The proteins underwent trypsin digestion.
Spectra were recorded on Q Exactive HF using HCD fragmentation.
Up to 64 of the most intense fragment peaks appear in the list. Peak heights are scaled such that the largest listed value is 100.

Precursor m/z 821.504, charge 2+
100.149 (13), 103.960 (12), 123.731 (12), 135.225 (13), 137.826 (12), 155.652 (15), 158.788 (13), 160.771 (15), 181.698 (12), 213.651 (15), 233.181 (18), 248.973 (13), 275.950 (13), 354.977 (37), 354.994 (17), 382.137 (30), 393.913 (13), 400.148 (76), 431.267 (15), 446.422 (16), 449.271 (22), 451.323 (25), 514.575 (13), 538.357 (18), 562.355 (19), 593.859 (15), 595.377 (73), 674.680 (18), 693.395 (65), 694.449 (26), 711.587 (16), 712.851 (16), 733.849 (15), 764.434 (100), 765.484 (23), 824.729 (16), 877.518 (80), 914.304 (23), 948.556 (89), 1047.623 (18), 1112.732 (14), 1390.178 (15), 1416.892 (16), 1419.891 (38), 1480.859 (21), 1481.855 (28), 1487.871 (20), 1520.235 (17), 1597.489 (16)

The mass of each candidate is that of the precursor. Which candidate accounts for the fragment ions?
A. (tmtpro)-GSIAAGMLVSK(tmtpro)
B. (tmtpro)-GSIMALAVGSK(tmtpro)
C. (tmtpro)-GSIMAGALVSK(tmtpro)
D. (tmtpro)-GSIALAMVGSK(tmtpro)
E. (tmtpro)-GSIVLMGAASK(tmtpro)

Option B. Per candidate, the matched b and y ions number 4 for A, 12 for B, 6 for C, 8 for D and 4 for E.

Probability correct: 0.99
Fragment ions: {"449.271": "b2", "451.323": "y1", "538.357": "y2", "562.355": "b3", "595.377": "y3", "693.395": "b4", "694.449": "y4", "764.434": "b5", "765.484": "y5", "877.518": "b6", "948.556": "b7", "1047.623": "b8"}